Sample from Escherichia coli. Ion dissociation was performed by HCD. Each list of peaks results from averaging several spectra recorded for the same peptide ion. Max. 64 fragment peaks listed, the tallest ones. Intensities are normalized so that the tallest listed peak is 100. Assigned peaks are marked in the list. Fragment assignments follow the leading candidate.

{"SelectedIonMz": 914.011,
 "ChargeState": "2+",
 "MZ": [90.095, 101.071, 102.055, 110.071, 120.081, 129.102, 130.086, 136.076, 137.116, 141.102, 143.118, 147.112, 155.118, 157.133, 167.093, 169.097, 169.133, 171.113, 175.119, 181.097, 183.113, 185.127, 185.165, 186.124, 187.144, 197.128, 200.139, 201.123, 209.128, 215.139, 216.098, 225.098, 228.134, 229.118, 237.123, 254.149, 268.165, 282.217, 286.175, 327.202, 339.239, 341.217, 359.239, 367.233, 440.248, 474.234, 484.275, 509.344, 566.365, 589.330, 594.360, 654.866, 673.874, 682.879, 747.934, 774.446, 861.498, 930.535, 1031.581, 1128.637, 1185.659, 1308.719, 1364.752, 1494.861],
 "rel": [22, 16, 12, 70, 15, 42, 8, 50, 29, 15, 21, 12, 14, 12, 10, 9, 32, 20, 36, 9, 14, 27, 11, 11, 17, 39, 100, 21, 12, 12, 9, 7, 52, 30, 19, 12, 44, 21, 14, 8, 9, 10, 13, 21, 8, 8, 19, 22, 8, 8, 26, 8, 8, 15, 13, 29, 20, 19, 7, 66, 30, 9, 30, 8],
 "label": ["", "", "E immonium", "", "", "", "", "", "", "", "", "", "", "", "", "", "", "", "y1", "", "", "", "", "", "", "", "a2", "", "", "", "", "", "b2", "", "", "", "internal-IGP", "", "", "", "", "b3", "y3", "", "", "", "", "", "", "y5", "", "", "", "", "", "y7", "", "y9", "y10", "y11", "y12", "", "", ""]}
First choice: NILM[Carbamidomethyl]IGPTGVGKTEIAR (confidence 99%)
PTMs: carbamidomethylation on M4; Formula: C79H139N23O24S; Monoisotopic mass: 1826.0084 Da; Source protein: ATP-dependent protease ATPase subunit HslU (hslU, P0A6H5); Residues the ladder does not order: N1-I2, M4-I5, G9-V10, G11-K12, T13-E14, I15-A16